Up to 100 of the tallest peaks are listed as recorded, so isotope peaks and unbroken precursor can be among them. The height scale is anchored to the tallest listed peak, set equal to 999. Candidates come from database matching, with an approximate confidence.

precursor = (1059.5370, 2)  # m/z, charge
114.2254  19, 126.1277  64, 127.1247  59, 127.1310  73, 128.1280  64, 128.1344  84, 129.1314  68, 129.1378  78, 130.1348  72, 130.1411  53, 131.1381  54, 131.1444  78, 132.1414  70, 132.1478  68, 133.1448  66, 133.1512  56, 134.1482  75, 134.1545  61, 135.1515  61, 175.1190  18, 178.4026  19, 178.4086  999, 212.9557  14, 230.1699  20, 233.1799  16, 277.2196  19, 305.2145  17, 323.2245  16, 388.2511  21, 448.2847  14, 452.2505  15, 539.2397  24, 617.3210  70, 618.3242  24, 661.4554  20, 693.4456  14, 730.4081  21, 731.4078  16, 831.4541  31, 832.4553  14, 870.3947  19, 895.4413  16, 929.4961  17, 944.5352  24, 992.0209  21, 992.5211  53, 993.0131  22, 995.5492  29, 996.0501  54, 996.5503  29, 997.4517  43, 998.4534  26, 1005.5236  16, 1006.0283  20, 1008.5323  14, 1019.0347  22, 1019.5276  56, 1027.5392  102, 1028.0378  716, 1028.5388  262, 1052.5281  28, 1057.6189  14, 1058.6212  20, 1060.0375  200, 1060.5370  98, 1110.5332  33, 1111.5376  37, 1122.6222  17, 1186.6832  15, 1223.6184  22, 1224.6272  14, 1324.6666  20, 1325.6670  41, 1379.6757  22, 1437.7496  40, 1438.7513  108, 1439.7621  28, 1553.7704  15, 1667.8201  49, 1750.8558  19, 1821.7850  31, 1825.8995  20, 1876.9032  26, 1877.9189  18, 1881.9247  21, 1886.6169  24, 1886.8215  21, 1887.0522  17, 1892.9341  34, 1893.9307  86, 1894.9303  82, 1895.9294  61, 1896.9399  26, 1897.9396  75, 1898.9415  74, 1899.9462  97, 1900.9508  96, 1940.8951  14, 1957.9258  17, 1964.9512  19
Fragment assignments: 175.1190 y1 | 539.2397 y4 | 997.4517 y8 | 1110.5332 y9 | 1223.6184 y10 | 1324.6666 y11 | 1437.7496 y12 | 452.2505 b1 | 1008.5323 b6 | 617.3210 b3-CH4SO | 730.4081 b4-CH4SO | 831.4541 b5-CH4SO | 944.5352 b6-CH4SO | 1057.6189 b7-CH4SO | 1027.5392 parent-CH4SO²⁺ | 305.2145 tag ion | 126.1277 tag reporter | 127.1247 tag reporter | 127.1310 tag reporter | 128.1280 tag reporter | 128.1344 tag reporter | 129.1314 tag reporter | 129.1378 tag reporter | 130.1348 tag reporter | 130.1411 tag reporter | 131.1381 tag reporter | 131.1444 tag reporter | 132.1414 tag reporter | 132.1478 tag reporter | 133.1448 tag reporter | 133.1512 tag reporter | 134.1482 tag reporter | 134.1545 tag reporter | 135.1515 tag reporter | 618.3242 b3-CH4SO isotope | 731.4078 b4-CH4SO isotope | 832.4553 b5-CH4SO isotope | 998.4534 y8 isotope | 1111.5376 y9 isotope | 1224.6272 y10 isotope
First choice: (tmtpro)-M(ox)NDLTIIQTTQGFC(cam)R (confidence 90%)
Molecular formula: C83[13C]7H149N23[15N]2O29S2
Calculated monoisotopic mass: 2117.0570 Da
Cleavages seen: 8 of 14
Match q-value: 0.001
Source protein: Phosphopentomutase (PGM2, Q96G03)
Residues: 73-87
Precursor neutral mass: 2117.059 Da

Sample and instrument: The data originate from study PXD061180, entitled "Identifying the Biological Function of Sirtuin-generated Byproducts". The material is from Homo sapiens. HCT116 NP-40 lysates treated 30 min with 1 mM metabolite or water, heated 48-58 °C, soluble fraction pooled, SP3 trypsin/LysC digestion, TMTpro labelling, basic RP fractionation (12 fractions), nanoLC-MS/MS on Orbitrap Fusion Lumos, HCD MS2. Conditions of this sample: strain: HCT116; material: cell lysate; extract: soluble fraction after 48-58 °C heat gradient; multiplexed treatments: water control, O-acetyl-ADP-ribose, ADP-ribose, nicotinamide, NAD, AMP (1 mM each). The protein sample was treated with trypsin for digestion. The mass spectrometer used was Orbitrap Fusion Lumos, with HCD as the fragmentation method.